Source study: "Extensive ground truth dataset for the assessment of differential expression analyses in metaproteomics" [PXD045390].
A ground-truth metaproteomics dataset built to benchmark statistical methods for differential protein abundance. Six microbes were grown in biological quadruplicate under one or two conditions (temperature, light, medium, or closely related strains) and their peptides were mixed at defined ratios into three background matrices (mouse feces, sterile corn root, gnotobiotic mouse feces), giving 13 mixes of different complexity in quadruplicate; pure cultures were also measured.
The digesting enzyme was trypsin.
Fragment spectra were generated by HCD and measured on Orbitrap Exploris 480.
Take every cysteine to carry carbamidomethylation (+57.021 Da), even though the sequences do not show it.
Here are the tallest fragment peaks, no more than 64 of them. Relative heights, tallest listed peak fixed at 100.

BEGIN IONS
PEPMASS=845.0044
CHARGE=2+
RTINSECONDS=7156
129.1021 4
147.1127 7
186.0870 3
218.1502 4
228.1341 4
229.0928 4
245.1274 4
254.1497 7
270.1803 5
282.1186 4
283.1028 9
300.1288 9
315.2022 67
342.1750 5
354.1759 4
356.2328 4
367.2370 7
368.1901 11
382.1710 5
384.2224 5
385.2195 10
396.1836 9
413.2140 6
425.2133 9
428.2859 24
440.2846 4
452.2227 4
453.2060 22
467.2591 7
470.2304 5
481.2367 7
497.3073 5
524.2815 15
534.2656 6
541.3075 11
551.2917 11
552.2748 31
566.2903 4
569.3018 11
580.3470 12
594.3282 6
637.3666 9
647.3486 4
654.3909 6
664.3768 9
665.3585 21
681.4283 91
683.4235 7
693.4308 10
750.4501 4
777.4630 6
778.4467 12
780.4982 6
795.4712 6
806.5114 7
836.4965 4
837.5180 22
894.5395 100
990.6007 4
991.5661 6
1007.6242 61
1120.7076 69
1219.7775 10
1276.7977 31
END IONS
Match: ANGGLGVLLGGVPGVLPAK
Confidence: near certain, 98%
Modified residues: none | Elemental formula: C77H133N21O21 | Theoretical neutral mass: 1687.9985 Da | Precursor mass error: -2.5 ppm | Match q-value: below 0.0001 | Measured neutral mass: 1687.994 Da
Identified fragments: 129.10 -> y1-H2O, 147.11 -> y1, 186.09 -> b2, 218.15 -> y2, 228.13 -> int(GGL), 229.09 -> int(NGG), 254.15 -> int(GVP), 270.18 -> int(LGV), 282.12 -> b4-H2O, 283.10 -> b4-NH3, 300.13 -> b4, 315.20 -> y3, 342.18 -> int(NGGL), 385.22 -> a5, 396.18 -> b5-NH3, 413.21 -> b5, 428.29 -> y4, 452.22 -> b6-H2O, 453.21 -> b6-NH3, 470.23 -> b6, 541.31 -> a7, 551.29 -> b7-H2O, 552.27 -> b7-NH3, 569.30 -> b7, 664.38 -> b8-H2O, 665.36 -> b8-NH3, 681.43 -> y7, 777.46 -> b9-H2O, 778.45 -> b9-NH3, 780.50 -> y8, 795.47 -> b9, 836.50 -> parent-NH3++, 837.52 -> y9, 894.54 -> y10, 990.60 -> y11-NH3, 1007.62 -> y11, 1120.71 -> y12, 1219.78 -> y13, 1276.80 -> y14